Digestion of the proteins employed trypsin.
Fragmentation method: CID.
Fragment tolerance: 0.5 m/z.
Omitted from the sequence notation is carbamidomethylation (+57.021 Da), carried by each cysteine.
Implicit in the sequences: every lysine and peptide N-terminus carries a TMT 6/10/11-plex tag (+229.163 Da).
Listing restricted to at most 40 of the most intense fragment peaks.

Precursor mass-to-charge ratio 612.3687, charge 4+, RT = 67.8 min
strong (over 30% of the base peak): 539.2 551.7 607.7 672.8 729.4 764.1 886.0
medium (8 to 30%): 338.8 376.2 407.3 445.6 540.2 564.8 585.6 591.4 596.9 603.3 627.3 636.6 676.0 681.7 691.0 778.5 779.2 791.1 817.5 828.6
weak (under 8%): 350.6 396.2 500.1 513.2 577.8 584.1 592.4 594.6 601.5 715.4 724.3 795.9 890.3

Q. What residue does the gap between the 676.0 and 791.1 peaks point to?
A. The gap amounts to 115.1; the matching residue is aspartate (D) at residue mass 115.0.

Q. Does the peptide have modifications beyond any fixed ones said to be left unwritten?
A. Nope.

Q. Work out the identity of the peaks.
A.
672.8  b8(2+)
729.4  b9(2+)
886.0  b12(2+)
607.7  prec-H2O(4+)
551.7  y7(2+)
539.2  y2
779.2  b10(2+)
376.2  y1
338.8  y3(2+)
407.3  b3(2+)
791.1  y4
676.0  y3
817.5  y12(2+)
564.8  b6(2+)
828.6  b11(2+)
540.2  y2 iso1
445.6  y5(2+)
396.2  y4(2+)
500.1  b5(2+)
890.3  y5
350.6  b2(2+)
724.3  y10(2+)
715.4  y10-H2O(2+)

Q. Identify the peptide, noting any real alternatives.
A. {"KLISVETDIVVDHYK": "99%"}

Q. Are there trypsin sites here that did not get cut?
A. 1 in total, after K1.

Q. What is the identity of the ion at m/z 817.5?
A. It is y12(2+) at m/z 817.5: the last 12 residues (SVETDIVVDHYK), charge 2+.

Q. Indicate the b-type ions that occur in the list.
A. b2, b3, b5, b6, b8, b9, b10, b11 and b12.